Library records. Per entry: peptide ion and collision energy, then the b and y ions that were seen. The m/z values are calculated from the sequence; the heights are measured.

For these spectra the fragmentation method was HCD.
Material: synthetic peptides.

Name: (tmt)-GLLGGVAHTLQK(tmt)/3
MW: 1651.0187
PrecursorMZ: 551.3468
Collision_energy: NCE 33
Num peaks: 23
252.671 2 y(2)(2+)
287.192 2 b(1)
309.213 2 y(3)(2+)
376.276 50 y(1)
400.276 6 b(2)
428.266 50 y(5)(2+)
463.785 10 y(6)(2+)
467.787 70 b(8)(2+)
504.334 97 y(2)
513.360 6 b(3)
518.311 79 b(9)(2+)
541.830 2 y(8)(2+)
570.381 5 b(4)
574.853 19 b(10)(2+)
617.418 85 y(3)
626.882 3 y(10)(2+)
627.403 36 b(5)
638.882 15 b(11)(2+)
718.466 89 y(4)
726.471 49 b(6)
797.508 100 b(7)
855.525 10 y(5)
934.567 4 b(8)

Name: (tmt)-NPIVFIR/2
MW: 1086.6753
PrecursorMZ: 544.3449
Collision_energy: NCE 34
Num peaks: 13
175.119 83 y(1)
288.203 5 y(2)
344.213 100 b(1)
372.742 4 y(6)(2+)
435.271 5 y(3)
441.266 5 b(2)
534.340 6 y(4)
554.350 38 b(3)
647.424 4 y(5)
653.418 73 b(4)
744.477 95 y(6)
800.487 70 b(5)
913.571 27 b(6)

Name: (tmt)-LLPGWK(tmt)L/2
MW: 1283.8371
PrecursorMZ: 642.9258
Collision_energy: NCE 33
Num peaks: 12
132.102 2 y(1)
343.254 61 b(1)
415.260 3 y(5)(2+)
456.338 86 b(2)
471.802 6 y(6)(2+)
489.360 7 y(2)
577.379 17 b(6)(2+)
610.413 2 b(4)
732.461 7 y(4)
796.492 3 b(5)
829.513 100 y(5)
942.597 25 y(6)

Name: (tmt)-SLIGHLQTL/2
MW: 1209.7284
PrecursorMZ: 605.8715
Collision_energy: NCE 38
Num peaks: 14
132.102 8 y(1)
233.150 5 y(2)
317.202 6 b(1)
361.208 2 y(3)
369.229 100 b(5)(2+)
425.771 22 b(6)(2+)
430.286 16 b(2)
489.800 22 b(7)(2+)
540.324 4 b(8)(2+)
543.370 21 b(3)
600.392 93 b(4)
611.351 1 y(5)
737.451 44 b(5)
850.535 9 b(6)

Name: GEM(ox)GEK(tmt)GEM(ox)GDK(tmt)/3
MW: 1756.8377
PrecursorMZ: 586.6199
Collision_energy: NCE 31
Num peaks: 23
187.071 22 b(2)
334.107 30 b(3)
348.183 28 y(4)(2+)
376.276 38 y(1)
391.128 7 b(4)
439.218 18 b(6)(2+)
441.215 5 y(6)(2+)
467.729 5 b(7)(2+)
491.303 17 y(2)
520.171 7 b(5)
532.250 21 b(8)(2+)
548.324 100 y(3)
605.768 10 b(9)(2+)
619.844 56 y(7)(2+)
684.366 19 y(8)(2+)
695.360 53 y(4)
712.876 81 y(9)(2+)
786.394 15 y(10)(2+)
824.402 10 y(5)
877.429 12 b(6)
881.424 34 y(6)
934.450 6 b(7)
1063.493 6 b(8)